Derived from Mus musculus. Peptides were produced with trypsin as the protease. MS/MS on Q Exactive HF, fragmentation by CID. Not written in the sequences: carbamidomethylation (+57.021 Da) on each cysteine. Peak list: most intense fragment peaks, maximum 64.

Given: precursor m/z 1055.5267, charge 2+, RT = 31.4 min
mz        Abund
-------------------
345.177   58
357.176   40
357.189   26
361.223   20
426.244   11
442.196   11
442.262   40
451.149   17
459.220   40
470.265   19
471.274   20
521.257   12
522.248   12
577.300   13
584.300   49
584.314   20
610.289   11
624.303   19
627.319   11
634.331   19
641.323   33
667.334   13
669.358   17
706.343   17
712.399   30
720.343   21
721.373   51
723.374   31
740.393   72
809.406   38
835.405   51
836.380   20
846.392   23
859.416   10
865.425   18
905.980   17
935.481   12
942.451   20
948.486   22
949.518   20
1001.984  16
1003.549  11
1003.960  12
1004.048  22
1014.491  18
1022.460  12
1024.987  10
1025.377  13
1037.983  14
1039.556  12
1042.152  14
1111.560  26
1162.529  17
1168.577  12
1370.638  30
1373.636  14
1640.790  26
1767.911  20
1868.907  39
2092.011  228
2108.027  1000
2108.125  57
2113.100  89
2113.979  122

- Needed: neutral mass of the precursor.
  2109.039 Da, obtained as 2 × (m/z − 1.00728).

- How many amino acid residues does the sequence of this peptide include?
  A total of 19 residues.

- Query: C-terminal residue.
  It is arginine (R).

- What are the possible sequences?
  LENINGVSDGYLNSLCSVR - 99%

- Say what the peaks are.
  740.39 b7, 721.37 y6, 835.41 y7, 584.30 b5, 442.26 a4, 357.18 b3, 809.41 b8-H2O, 641.32 b6, 723.37 b7-NH3, 712.40 a7, 1370.64 y12, 1111.56 y9, 1640.79 y15, 948.49 y8, 942.45 b9, 361.22 y3, 624.30 b6-NH3, 470.27 b4, 634.33 y5, 1162.53 b11, 521.26 y4, 1168.58 y10

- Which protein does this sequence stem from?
  Desmoplakin (Dsp, E9Q557), residues 765 to 783.

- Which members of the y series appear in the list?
  y3, y4, y5, y6, y7, y8, y9, y10, y12 and y15.

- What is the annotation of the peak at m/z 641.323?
  The signal at m/z 641.323 is annotated b6: the first 6 residues (LENING), charge 1+.